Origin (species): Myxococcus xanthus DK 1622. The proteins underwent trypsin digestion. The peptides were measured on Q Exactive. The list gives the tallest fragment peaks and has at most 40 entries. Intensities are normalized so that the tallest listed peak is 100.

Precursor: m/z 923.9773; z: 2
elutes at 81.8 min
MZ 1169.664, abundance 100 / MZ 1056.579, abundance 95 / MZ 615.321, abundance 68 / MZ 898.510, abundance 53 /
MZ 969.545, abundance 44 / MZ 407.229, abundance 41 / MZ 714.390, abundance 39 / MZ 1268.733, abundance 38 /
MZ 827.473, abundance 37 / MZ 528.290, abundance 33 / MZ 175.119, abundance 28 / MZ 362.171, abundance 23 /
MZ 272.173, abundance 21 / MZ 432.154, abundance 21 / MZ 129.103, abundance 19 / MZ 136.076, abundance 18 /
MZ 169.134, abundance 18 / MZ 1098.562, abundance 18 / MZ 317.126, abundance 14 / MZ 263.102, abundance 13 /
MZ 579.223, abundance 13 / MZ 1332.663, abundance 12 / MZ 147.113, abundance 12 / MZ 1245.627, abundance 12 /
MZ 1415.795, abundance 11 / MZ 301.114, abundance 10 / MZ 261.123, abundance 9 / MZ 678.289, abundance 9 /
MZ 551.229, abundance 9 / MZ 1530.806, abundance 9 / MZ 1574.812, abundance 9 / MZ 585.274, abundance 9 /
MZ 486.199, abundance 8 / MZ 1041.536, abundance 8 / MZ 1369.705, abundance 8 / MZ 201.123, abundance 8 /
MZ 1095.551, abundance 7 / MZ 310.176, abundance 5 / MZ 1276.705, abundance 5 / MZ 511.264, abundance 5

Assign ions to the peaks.
175.119: y1
201.123: int. LS
263.102: int. DF
301.114: int. GQD
317.126: b3
362.171: int. DFV
432.154: b4
511.264: y5-NH3
528.290: y5
551.229: a5
579.223: b5
615.321: y6
678.289: b6
714.390: y7
827.473: y8
898.510: y9
969.545: y10
1056.579: y11
1169.664: y12
1268.733: y13
1415.795: y14

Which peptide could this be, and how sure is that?
MGQDFVLSAALVSPQGAR
Certainty: 99%
Next best: none in contention

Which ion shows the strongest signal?
The signal at m/z 1169.664 is annotated y12: the last 12 residues (LSAALVSPQGAR), charge 1+.